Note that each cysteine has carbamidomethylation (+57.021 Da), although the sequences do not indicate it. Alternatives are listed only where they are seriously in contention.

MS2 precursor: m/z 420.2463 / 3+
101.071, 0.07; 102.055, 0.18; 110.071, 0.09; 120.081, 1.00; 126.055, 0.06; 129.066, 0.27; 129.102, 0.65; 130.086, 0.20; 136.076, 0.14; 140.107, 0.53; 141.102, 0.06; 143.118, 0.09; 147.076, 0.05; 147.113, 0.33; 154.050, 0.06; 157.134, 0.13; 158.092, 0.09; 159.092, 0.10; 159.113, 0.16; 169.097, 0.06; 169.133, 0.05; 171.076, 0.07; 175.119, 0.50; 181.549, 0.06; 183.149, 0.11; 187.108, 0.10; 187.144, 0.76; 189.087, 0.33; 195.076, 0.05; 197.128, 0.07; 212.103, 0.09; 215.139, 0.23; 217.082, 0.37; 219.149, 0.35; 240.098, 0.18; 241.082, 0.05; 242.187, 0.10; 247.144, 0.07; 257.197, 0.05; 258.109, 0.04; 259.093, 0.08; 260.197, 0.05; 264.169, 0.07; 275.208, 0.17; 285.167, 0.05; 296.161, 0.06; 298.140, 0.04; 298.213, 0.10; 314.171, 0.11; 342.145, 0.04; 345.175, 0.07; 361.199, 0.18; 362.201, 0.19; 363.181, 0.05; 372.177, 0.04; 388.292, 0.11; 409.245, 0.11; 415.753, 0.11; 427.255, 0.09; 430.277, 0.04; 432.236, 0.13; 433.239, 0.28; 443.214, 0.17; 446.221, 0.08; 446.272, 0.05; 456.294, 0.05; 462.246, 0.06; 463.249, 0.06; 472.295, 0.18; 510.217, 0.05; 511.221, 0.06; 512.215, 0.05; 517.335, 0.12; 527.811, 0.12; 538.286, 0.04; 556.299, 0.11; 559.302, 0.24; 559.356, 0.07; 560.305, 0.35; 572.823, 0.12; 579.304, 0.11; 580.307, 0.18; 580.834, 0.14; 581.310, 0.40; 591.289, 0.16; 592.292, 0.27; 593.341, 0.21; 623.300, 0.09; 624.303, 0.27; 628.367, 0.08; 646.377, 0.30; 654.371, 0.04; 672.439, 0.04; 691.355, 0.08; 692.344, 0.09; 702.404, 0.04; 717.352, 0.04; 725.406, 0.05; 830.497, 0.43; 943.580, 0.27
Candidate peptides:
* VSELK[+56.0262]EELKK, fairly confident
Modifications: propionylation on K5
Bonds covered: 8 of 9
Protein match: Heterogeneous nuclear ribonucleoprotein U (HNRNPU, Q00839)
Species: Homo sapiens
Residues whose order the peaks leave open: V1-S2
Ions assigned: 129.102 [y1-H2O] | 830.497 [y6] | 147.113 [y1] | 646.377 [y5] | 943.580 [y7] | 130.086 [y1-NH3] | 102.055 [Imm-E] | 472.295 [y7²⁺] | 275.208 [y2] | 159.113 [a2] | 527.811 [y8-H2O²⁺] | 517.335 [y4] | 415.753 [y6²⁺] | 388.292 [y3] | 187.108 [b2] | 628.367 [y5-H2O] | 169.097 [b2-H2O] | 257.197 [y2-H2O] | 298.140 [b3-H2O]

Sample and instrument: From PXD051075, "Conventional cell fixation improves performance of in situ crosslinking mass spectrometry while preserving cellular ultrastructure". The study's record names Escherichia coli and Homo sapiens. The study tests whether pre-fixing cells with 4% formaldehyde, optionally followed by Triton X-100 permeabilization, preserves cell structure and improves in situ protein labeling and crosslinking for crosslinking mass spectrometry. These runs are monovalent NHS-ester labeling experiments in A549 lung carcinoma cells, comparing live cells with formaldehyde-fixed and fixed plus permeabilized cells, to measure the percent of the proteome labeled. Proteins were cut into peptides with trypsin. Fragmentation by HCD; spectra measured on Orbitrap Eclipse.